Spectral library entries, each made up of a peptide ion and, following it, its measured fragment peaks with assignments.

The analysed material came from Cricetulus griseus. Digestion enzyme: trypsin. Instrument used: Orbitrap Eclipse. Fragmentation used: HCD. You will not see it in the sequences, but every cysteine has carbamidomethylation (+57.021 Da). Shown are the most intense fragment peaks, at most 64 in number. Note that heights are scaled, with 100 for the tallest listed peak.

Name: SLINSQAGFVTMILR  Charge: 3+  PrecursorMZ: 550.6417
136.076 5
147.113 3
157.097 2
173.129 33 a2
175.119 17 y1
175.127 3
177.102 3
181.625 20
183.113 2 b2-H2O
185.165 3
199.181 3 internal LI-CO
201.106 2
201.124 22 b2
202.083 3 internal NS
205.100 7 internal TM-CO
216.098 3 internal SQ
219.149 4
227.176 3 internal LI
228.134 5 internal IN
233.096 3 internal TM
266.668 3 y4 2+
271.177 4 y2-NH3
283.144 2
288.203 12 y2
314.207 4 b3
317.191 6 y5 2+
322.173 3
346.179 2 internal TMI
357.693 2
386.205 3
401.178 3 internal NSQA
401.288 26 y3
428.252 5 b4
433.188 3
443.225 2 internal INSQ
458.227 4
471.184 78
476.239 5
479.192 10
486.222 2
489.182 10
491.228 2
497.202 3
504.231 6
522.242 3
532.328 38 y4
569.143 3
589.345 3
625.329 3 b6-H2O
633.376 100 y5
643.342 5 b6
663.345 3
719.885 5
732.444 36 y6
753.391 6 b8-H2O
754.377 7 b8-NH3
771.401 10 b8
879.514 9 y7
900.459 5 b9-H2O
901.449 6 b9-NH3
918.469 5 b9
936.534 19 y8
1007.572 14 y9
1222.666 2 y11
Confidence in the match: confident, 99%